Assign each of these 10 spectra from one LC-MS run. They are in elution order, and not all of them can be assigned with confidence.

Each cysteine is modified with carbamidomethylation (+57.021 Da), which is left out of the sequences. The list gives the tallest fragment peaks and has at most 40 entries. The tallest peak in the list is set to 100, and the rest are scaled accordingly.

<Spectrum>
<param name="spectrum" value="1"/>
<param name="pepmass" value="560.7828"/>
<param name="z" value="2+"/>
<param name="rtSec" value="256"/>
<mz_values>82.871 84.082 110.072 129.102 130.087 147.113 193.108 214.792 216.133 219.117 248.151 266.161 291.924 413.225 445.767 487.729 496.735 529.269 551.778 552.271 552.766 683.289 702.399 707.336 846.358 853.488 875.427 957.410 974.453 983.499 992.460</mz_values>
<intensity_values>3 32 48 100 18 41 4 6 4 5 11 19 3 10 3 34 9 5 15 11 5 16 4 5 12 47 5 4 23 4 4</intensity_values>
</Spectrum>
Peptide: no reliable match

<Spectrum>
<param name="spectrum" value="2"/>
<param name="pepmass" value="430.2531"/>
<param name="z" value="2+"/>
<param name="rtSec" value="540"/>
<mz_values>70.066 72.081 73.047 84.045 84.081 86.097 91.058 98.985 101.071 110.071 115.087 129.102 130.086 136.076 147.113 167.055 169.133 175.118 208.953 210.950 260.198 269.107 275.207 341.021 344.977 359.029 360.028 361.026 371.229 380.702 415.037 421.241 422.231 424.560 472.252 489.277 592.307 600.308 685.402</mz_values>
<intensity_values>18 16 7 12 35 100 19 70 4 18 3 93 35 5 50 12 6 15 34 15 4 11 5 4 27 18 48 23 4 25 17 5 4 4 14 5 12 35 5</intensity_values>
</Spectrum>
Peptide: KTNQQLK
Reliability: 0.40
Alternative assignments: none
What each peak is: 84.05 = immonium Q-NH3, 84.08 = immonium K-NH3, 86.10 = immonium L/I, 101.07 = immonium Q, 129.10 = y1-H2O, 130.09 = y1-NH3, 147.11 = y1, 260.20 = y2, 371.23 = y3-NH3, 421.24 = parent-H2O++, 472.25 = b4, 600.31 = b5

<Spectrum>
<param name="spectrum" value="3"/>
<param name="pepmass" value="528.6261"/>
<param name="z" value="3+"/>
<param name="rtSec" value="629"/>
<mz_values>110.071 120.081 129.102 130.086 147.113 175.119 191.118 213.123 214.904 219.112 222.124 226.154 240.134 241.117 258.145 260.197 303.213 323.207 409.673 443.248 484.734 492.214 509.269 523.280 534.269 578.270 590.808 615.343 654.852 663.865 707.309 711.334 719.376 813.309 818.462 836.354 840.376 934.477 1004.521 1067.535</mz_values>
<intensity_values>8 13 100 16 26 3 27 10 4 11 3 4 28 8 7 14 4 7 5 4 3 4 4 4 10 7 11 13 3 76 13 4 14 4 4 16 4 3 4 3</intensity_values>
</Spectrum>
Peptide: unknown

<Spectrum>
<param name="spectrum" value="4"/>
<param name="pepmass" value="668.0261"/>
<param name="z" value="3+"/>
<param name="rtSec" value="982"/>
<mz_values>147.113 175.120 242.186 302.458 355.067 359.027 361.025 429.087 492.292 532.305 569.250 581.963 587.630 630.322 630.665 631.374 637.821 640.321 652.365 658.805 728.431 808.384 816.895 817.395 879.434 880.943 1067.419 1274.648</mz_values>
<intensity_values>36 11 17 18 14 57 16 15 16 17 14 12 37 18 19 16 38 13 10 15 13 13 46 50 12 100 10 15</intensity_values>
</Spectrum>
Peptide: no reliable match

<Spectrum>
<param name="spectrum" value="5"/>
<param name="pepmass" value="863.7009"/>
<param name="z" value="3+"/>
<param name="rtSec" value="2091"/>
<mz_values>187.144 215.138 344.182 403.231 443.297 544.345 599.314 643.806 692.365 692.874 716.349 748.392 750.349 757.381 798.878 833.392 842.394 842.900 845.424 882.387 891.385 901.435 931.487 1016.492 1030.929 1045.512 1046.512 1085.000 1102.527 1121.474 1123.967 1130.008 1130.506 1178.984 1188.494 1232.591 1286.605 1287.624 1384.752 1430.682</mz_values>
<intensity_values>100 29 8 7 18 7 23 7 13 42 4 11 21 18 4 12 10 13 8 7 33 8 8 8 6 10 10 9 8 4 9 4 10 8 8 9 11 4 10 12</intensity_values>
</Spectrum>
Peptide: not identified

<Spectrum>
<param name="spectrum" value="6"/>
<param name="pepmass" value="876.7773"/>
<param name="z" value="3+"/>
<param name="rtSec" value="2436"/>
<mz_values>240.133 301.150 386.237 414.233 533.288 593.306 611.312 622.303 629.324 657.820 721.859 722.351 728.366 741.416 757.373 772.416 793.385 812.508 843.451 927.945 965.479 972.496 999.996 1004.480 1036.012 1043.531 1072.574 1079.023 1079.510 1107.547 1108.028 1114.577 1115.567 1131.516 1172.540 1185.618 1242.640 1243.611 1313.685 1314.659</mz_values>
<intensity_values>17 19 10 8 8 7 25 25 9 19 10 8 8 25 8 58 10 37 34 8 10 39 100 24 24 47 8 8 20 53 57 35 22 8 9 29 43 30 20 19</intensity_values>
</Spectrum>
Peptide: not identified

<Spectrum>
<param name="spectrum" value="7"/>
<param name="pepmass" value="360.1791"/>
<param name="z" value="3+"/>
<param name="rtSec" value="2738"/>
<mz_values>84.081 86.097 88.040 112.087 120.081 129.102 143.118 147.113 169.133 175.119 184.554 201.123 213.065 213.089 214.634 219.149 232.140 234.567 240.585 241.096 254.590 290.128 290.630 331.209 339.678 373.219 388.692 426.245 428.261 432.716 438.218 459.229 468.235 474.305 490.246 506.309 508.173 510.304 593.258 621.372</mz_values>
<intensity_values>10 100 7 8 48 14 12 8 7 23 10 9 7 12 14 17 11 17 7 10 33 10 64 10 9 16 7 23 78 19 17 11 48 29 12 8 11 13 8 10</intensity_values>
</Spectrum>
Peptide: none found

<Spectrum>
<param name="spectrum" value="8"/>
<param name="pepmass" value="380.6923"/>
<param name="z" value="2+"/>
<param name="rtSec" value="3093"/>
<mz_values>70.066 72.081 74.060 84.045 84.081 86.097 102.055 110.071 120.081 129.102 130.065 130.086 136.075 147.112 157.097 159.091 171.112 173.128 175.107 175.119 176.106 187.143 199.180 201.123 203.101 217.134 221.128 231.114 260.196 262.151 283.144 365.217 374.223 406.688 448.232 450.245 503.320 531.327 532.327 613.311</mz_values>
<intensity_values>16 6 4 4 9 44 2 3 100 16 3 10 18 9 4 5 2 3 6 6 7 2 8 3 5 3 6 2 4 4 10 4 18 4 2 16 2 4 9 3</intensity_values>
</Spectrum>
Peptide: none found

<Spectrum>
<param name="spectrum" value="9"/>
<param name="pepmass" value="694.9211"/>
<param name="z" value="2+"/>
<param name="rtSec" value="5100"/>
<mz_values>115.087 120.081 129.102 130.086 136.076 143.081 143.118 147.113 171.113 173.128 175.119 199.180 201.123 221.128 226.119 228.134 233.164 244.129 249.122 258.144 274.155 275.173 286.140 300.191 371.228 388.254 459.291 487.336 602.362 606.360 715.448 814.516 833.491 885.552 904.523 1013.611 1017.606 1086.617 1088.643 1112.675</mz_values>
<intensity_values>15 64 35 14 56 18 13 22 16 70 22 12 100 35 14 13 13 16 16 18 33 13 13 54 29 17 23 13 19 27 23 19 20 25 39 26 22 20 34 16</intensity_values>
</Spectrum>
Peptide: not identified
A peptide near this m/z would explain some peaks: AATFEDGLYVQAVIDALKR, 3+, precursor 694.04. Ions: 143.08 = b2, 175.12 = y1, 244.13 = b3, 487.34 = y4, 602.36 = y5, 715.45 = y6, 814.52 = y7, 885.55 = y8, 1013.61 = y9, 1112.68 = y10

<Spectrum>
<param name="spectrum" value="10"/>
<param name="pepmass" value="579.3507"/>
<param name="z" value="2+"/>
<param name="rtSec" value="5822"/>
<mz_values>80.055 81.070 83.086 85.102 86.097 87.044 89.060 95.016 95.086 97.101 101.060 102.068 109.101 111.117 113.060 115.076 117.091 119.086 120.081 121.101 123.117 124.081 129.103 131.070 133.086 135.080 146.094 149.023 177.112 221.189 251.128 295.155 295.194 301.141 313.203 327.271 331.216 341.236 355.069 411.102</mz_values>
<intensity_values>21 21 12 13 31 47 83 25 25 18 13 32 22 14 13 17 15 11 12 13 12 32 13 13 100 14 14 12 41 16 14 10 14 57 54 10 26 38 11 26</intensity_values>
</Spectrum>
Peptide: unassigned

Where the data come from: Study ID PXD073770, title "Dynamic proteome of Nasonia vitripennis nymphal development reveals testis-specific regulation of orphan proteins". The sample was prepared from Nasonia vitripennis. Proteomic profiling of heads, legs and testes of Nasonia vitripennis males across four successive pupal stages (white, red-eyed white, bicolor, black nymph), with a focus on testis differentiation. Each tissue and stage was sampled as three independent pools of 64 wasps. The protease here was trypsin. The instrument in this experiment was Q Exactive HF.